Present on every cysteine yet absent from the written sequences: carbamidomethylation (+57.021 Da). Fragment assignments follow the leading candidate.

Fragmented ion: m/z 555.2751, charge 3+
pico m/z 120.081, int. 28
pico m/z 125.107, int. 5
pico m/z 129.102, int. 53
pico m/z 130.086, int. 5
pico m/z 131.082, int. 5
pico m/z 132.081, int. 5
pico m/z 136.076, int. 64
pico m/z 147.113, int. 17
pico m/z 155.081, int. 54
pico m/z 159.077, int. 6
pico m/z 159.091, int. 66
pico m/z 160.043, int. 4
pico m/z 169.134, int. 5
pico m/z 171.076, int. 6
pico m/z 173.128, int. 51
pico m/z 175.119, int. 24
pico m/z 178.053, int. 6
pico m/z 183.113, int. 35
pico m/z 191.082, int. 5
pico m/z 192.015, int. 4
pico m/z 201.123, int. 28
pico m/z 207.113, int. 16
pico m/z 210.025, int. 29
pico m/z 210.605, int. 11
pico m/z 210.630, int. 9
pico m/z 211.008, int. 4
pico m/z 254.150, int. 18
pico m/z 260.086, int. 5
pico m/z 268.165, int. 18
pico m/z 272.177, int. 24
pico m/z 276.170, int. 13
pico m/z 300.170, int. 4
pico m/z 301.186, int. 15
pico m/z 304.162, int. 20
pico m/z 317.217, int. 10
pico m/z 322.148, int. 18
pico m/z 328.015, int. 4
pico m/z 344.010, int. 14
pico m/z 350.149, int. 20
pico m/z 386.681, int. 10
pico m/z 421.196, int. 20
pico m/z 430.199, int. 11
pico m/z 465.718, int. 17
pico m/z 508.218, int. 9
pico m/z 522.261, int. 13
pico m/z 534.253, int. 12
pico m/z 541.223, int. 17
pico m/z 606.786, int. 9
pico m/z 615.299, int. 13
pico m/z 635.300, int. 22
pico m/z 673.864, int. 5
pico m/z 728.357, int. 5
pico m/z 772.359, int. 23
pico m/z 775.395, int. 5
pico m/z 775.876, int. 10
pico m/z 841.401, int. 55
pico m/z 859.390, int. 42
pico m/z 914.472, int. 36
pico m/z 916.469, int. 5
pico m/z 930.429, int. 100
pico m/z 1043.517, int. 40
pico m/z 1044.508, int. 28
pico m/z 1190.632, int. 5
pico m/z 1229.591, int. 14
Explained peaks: 175.119: y1, 304.162: y2, 534.253: y4, 635.300: y5, 772.359: y6, 386.681: y6^2+, 859.390: y7, 430.199: y7^2+, 930.429: y8, 465.718: y8^2+, 1043.517: y9, 522.261: y9^2+, 1229.591: y10, 615.299: y10^2+, 201.123: b2, 421.196: y7-H2O^2+, 606.786: y10-NH3^2+, 183.113: b2-H2O, 254.150: b3-H2O, 173.128: a2, 131.082: int SA-CO, 159.077: int SA, 272.177: int WI-CO, 300.170: int WI, 350.149: int YW, 508.218: int SAYW, 136.076: immonium Y, 159.091: immonium W
Best candidate: LSAYWIASHTTEER 99%
Elemental formula: C74H110N20O24
Calculated mass: 1662.8002 Da
Precursor error: +2.0 ppm
Bonds covered: 10 of 13
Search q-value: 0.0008
Measured neutral mass: 1662.803 Da
Peptide ends: one end was not made by the enzyme
Residues the ladder does not order: L1-S2, A3-Y4, T11-E12

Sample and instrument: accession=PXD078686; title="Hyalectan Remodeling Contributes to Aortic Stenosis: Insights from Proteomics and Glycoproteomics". In terms of species, the sample is from Homo sapiens. Sample details: material: aortic valve leaflet; extract: 4 M guanidine hydrochloride extract (core matrisome), deglycosylated. The protease here was trypsin. Spectra were acquired by HCD fragmentation; the instrument was Q Exactive HF.